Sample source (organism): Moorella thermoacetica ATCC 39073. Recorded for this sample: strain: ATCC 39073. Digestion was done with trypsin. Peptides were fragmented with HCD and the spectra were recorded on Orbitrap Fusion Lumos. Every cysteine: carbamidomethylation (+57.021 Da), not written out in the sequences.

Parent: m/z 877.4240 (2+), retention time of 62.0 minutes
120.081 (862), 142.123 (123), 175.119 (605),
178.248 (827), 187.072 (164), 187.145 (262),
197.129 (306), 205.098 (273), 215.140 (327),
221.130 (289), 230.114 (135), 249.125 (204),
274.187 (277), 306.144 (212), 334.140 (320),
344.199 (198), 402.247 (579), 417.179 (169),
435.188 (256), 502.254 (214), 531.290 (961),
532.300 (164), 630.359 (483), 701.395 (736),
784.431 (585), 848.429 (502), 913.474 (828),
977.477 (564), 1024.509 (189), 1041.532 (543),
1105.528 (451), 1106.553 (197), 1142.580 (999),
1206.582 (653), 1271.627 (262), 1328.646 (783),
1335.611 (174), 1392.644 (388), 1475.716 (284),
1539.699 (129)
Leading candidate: LTFGETQEM(+15.99)AVEQVR
Assignment confidence: 99%
Monoisotopic mass: 1752.8353 Da | Explained intensity: 89% | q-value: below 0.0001 | Observed mass: 1752.833 Da | Order taken from the database: L1-T2
Interpreted peaks: 120.081 F immonium, 175.119 y1, 187.072 internal GE, 187.145 a2, 197.129 b2-H2O, 205.098 internal FG, 215.140 b2, 221.130 internal TF-CO, 230.114 internal TQ, 249.125 internal TF, 274.187 y2, 306.144 internal TFG, 334.140 internal FGE, 344.199 b3-H2O, 402.247 y3, 435.188 internal TFGE, 531.290 y4, 630.359 y5, 701.395 y6, 784.431 y7-CH4SO, 848.429 y7, 913.474 y8-CH4SO, 977.477 y8, 1041.532 y9-CH4SO, 1105.528 y9, 1142.580 y10-CH4SO, 1206.582 y10, 1271.627 y11-CH4SO, 1328.646 y12-CH4SO, 1335.611 y11, 1392.644 y12, 1475.716 y13-CH4SO, 1539.699 y13